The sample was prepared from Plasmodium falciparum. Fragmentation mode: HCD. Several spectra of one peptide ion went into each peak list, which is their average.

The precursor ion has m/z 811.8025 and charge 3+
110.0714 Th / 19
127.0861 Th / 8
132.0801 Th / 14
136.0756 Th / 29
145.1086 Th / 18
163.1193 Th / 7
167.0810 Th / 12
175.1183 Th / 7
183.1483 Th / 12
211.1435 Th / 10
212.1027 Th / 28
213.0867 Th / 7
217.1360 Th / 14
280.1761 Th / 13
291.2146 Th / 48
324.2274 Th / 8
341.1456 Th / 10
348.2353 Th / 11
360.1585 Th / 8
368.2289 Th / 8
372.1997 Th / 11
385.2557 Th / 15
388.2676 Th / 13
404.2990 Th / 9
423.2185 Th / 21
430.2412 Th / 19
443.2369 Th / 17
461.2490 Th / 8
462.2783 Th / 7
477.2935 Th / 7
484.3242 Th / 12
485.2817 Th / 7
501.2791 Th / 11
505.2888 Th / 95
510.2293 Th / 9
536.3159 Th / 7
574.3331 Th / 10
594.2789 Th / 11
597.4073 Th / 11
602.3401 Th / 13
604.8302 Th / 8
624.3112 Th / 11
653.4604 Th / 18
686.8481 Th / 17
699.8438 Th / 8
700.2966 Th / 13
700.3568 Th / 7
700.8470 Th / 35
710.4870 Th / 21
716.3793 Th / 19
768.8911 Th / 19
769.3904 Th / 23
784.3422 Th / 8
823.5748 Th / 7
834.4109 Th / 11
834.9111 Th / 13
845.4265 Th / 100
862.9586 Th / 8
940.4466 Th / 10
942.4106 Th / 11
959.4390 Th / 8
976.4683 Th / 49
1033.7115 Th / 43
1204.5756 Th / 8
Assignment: (+144.10)-GTSAYC(+57.02)SAWK(+144.10)PLLLIVPLR [high, 99%]
Elemental formula: C108[13C]6H185N27[15N]2O27S; Matched intensity: 28%; Order taken from the database: G1-A4, S7-A8, P11-L12, P17-L18
Fragment matches:
110.0714 Th / 19 = ?
127.0861 Th / 8 = ?
132.0801 Th / 14 = ?
136.0756 Th / 29 = immonium Y
145.1086 Th / 18 = intact tag
163.1193 Th / 7 = ?
167.0810 Th / 12 = ?
175.1183 Th / 7 = y1
183.1483 Th / 12 = ?
211.1435 Th / 10 = ?
212.1027 Th / 28 = ?
213.0867 Th / 7 = ?
217.1360 Th / 14 = ?
280.1761 Th / 13 = ?
291.2146 Th / 48 = ?
324.2274 Th / 8 = internal PLL
341.1456 Th / 10 = ?
348.2353 Th / 11 = ?
360.1585 Th / 8 = ?
368.2289 Th / 8 = y3-NH3
372.1997 Th / 11 = b3-H2O
385.2557 Th / 15 = y3
388.2676 Th / 13 = ?
404.2990 Th / 9 = ?
423.2185 Th / 21 = ?
430.2412 Th / 19 = ?
443.2369 Th / 17 = b4-H2O
461.2490 Th / 8 = b4
462.2783 Th / 7 = ?
477.2935 Th / 7 = ?
484.3242 Th / 12 = y4
485.2817 Th / 7 = ?
501.2791 Th / 11 = ?
505.2888 Th / 95 = ?
510.2293 Th / 9 = ?
536.3159 Th / 7 = ?
574.3331 Th / 10 = ?
594.2789 Th / 11 = ?
597.4073 Th / 11 = y5
602.3401 Th / 13 = ?
604.8302 Th / 8 = ?
624.3112 Th / 11 = b5
653.4604 Th / 18 = y10^2
686.8481 Th / 17 = ?
699.8438 Th / 8 = ?
700.2966 Th / 13 = ?
700.3568 Th / 7 = ?
700.8470 Th / 35 = b10^2
710.4870 Th / 21 = y6
716.3793 Th / 19 = ?
768.8911 Th / 19 = ?
769.3904 Th / 23 = ?
784.3422 Th / 8 = b6
823.5748 Th / 7 = y7
834.4109 Th / 11 = ?
834.9111 Th / 13 = ?
845.4265 Th / 100 = ?
862.9586 Th / 8 = ?
940.4466 Th / 10 = ?
942.4106 Th / 11 = b8
959.4390 Th / 8 = ?
976.4683 Th / 49 = ?
1033.7115 Th / 43 = y9
1204.5756 Th / 8 = ?